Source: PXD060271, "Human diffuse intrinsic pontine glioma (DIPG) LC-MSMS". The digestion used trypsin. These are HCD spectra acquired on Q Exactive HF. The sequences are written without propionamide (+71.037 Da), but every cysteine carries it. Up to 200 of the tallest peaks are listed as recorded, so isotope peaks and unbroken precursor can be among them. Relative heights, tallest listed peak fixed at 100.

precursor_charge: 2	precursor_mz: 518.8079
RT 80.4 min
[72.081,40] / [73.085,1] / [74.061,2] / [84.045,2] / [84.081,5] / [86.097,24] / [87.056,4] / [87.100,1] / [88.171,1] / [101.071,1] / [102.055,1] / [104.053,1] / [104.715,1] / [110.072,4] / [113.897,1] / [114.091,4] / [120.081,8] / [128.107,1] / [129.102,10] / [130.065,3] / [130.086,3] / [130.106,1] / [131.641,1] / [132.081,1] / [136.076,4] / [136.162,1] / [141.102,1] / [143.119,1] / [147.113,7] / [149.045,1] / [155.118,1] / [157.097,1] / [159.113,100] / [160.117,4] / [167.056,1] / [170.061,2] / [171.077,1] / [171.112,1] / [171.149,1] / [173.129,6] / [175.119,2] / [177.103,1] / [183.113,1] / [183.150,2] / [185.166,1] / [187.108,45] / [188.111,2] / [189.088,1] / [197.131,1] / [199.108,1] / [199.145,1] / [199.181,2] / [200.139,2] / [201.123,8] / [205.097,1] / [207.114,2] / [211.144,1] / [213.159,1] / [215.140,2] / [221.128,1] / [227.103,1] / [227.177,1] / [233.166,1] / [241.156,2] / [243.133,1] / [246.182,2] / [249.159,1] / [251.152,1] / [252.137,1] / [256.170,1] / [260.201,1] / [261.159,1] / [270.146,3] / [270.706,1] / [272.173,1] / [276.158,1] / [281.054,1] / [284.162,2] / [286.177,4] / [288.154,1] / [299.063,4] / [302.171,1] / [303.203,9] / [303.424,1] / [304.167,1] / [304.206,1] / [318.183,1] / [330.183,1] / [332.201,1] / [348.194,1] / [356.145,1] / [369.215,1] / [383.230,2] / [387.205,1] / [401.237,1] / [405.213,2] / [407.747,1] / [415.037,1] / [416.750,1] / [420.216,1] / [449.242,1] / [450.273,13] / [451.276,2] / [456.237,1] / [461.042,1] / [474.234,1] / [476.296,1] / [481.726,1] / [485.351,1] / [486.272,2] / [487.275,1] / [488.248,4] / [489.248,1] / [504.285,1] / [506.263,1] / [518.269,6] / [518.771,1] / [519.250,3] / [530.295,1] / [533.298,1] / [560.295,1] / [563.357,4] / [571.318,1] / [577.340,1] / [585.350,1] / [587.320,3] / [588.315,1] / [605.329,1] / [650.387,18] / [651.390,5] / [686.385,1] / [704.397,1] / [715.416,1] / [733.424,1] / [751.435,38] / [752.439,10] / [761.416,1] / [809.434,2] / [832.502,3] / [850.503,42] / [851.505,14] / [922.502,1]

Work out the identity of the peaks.
- y1 +K, 147.113
- y2 +V, 246.182
- y3 +G, 303.203
- y4 +F, 450.273
- y5 +I, 563.357
- y6 +S, 650.387
- y7 +T, 751.435
- y8 +V, 850.503
- b2 +SV, 187.108
- b3 +V, 286.177
- y1-18, 129.102
- y1-17, 130.086
- y7-18, 733.424
- y8-18, 832.502
- y8-18^2, 416.750
- b4-18, 369.215
- a2, 159.113
- int(GV), 157.097
- int(TS-18), 171.077
- int(VV-28), 171.149
- int(VT-28), 173.129
- int(FG-28), 177.103
- int(VT-18), 183.113
- int(TS), 189.088
- int(VV), 199.145
- int(VT), 201.123
- int(FG), 205.097
- int(IF-28), 233.166
- int(IF), 261.159
- int(VTS-18), 270.146
- int(TSI-18), 284.162
- int(VTS), 288.154
- int(TSI), 302.171
- int(FGV), 304.167
- int(IFG), 318.183
- int(SIF-18), 330.183
- int(SIF), 348.194
- int(VTSI), 401.237
- int(SIFG), 405.213
- int(TSIF), 449.242
- imm(V), 72.081
- imm(T), 74.061
- imm(K-17), 84.081
- imm(L/I), 86.097
- imm(F), 120.081
- imm(V) iso1, 73.085
- imm(L/I) iso1, 87.100
- y1-18 iso1, 130.106
- a2 iso1, 160.117
- b2 iso1, 188.111
- y3 iso1, 304.206
- y4 iso1, 451.276
- y6 iso1, 651.390
- y7 iso1, 752.439
- y8 iso1, 851.505

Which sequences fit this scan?
#1 SVVTSIFGVK: confident